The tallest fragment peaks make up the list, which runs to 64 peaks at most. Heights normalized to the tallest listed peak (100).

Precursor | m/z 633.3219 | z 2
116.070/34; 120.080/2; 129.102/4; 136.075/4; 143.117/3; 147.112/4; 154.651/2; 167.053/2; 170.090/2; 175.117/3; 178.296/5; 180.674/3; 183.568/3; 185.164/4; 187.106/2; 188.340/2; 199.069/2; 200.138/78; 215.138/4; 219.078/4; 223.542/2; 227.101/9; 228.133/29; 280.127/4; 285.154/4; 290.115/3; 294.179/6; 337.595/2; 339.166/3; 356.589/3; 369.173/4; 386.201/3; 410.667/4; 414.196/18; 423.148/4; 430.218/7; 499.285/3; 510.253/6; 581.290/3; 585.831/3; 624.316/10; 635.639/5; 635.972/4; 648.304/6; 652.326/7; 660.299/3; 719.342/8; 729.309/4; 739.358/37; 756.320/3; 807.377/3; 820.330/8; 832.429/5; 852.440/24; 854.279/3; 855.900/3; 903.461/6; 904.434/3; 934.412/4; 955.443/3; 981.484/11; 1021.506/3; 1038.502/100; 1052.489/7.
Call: (+57.02)-GLGEISAASEFK
ID confidence: 70%
Runners-up: anything else 30%
Matched peaks:
- 147.112: y1
- 294.179: y2
- 510.253: y4
- 581.290: y5
- 652.326: y6
- 739.358: y7
- 852.440: y8
- 981.484: y9
- 1038.502: y10
- 228.133: b2
- 285.154: b3
- 414.196: b4
- 129.102: y1-H2O
- 200.138: a2
- 386.201: a4
- 624.316: p-H2O++
- 120.080: imm(F)

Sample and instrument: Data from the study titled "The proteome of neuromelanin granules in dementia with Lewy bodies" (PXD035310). Source organism: Homo sapiens. The digest was prepared with trypsin. Mass spectrometer Orbitrap Fusion Lumos, fragmentation HCD.